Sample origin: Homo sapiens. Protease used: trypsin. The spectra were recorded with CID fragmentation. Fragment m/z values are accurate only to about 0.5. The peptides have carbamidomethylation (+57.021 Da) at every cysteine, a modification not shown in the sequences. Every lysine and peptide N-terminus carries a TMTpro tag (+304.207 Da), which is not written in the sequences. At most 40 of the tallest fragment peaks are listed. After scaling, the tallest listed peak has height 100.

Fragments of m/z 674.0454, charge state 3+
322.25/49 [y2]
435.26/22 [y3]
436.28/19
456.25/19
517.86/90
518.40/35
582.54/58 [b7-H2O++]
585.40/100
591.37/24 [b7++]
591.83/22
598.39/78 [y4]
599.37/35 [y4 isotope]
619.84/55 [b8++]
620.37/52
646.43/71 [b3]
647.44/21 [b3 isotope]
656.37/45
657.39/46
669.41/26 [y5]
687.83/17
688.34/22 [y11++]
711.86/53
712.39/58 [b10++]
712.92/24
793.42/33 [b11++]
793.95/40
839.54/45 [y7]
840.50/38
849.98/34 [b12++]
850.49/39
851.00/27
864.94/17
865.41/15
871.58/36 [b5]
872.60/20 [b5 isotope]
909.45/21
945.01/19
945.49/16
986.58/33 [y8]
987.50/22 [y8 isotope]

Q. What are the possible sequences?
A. VIEPQYFGLAYLFR 99%

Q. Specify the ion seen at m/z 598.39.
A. The ion at m/z 598.39 is y4, corresponding to the last 4 residues (YLFR), charge 1+.